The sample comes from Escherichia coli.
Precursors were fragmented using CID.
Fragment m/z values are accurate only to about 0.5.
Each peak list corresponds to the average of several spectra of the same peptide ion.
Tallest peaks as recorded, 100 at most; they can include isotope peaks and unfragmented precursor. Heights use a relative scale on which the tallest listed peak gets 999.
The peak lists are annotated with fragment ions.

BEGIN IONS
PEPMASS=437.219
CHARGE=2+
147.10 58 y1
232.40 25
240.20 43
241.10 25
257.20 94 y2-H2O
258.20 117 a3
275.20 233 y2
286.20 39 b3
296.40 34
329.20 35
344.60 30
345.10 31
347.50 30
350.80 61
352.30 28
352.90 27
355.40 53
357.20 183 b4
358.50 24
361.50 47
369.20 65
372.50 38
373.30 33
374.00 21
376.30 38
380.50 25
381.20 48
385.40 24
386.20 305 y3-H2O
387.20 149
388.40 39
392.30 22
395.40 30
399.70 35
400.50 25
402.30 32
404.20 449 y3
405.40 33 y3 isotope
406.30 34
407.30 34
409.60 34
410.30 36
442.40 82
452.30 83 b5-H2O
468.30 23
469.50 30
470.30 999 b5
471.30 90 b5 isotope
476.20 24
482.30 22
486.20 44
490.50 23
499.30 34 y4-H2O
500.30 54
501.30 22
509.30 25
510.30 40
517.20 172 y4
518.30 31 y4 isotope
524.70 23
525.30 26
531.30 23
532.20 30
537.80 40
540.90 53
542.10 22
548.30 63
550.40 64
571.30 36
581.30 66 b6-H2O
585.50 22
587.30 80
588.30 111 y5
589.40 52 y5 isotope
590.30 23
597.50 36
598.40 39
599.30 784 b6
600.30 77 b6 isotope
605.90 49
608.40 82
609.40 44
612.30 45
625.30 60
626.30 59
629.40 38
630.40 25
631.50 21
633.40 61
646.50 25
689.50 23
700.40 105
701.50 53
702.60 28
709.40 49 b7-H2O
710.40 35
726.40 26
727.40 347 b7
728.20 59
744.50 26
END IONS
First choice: IGDALEQQ
How sure: near certain
Modifications: none
Share of listed intensity explained: 59%
Bond coverage: 5 of 7
Protein: Periplasmic chaperone PpiD (ppiD, P0ADY1)
Organism: Escherichia coli
Order taken from the database: I1-D3